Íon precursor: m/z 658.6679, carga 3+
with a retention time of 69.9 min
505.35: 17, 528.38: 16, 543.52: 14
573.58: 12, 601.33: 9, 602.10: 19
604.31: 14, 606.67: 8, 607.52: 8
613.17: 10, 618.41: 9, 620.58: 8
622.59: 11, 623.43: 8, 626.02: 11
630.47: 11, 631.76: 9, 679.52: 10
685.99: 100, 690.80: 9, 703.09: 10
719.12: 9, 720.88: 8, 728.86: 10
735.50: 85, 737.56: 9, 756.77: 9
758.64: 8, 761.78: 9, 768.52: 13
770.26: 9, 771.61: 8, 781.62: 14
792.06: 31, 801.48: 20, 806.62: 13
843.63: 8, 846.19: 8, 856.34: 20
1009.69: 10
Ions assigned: 505.35 [b4]; 573.58 [y9²⁺]; 602.10 [y10²⁺]; 604.31 [b5]; 685.99 [y12²⁺]; 735.50 [y13²⁺]; 781.62 [y6]; 792.06 [y14²⁺]
Top candidate: (fo)-FSELVAPGHVQWMAVFK, probability 0.70; FS(fo)ELVAPGHVQWMAVFK, probability 0.20
The doubt is over which residue is modified.
Source protein: Serine/threonine-protein kinase MRCK beta (Cdc42bpb, Q7TT50); Observed mass: 1972.982 Da

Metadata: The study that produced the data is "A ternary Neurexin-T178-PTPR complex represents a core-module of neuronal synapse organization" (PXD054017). The study covers Mus musculus and Rattus norvegicus. Digestion of the proteins employed trypsin. The data were collected using CID fragmentation. Low-resolution MS/MS; allow 0.5 m/z on fragment masses.